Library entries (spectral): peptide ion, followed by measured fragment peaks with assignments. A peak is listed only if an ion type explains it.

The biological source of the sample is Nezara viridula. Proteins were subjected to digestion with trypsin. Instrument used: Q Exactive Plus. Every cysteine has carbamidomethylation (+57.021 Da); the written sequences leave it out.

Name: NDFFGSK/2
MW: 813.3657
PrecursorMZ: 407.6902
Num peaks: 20
60.0451 3 imm(S)
84.0811 46 imm(K-NH3)
87.0557 55 a1
88.0398 38 imm(D)
120.0809 100 imm(F)
129.1022 70 y1-H2O
130.0862 26 y1-NH3
147.1127 74 y1
202.0819 21 a2
211.1078 4 y4-NH3 2+
213.0508 4 b2-NH3
216.1341 4 y2-H2O
230.0772 20 b2
234.1453 22 y2
273.1568 5 y3-H2O
291.1656 60 y3
377.1440 10 b3
438.2337 64 y4
585.3018 21 y5
700.3274 6 y6
Posterior probability: 0.99

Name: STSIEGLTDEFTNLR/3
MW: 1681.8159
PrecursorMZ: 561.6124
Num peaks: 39
120.0807 65 imm(F)
143.1180 8 GL-CO internal
161.0918 26 a2
171.0762 19 b2-H2O
171.1117 4 GL internal
173.1288 31 SI-CO internal
175.1191 22 y1
189.0869 28 b2
197.1286 5 LT-H2O internal
199.0709 6 TD-H2O internal
201.1229 15 SI internal
215.1389 5 LT internal
216.0973 14 TN internal
217.0814 32 TD internal
243.1330 4 IE internal
245.0763 12 DE internal
258.1076 20 b3-H2O
272.1600 4 GLT internal
288.2015 10 y2
300.1547 4 IEG internal
312.1535 3 SIE-H2O internal
330.1650 5 SIE internal
346.1233 5 TDE internal
371.1914 10 b4-H2O
385.2191 4 y3-NH3
387.1870 4 SIEG internal
402.2443 27 y3
503.2932 90 y4
575.2634 4 b6
633.3423 3 y5-NH3
650.3604 100 y5
761.3951 13 y6-H2O
779.3994 39 y6
876.4240 6 y7-H2O
894.4279 38 y7
977.4692 4 y8-H2O
978.4703 4 y8-H2O iso1
995.4781 26 y8
1165.5906 11 y10
Posterior probability: 0.99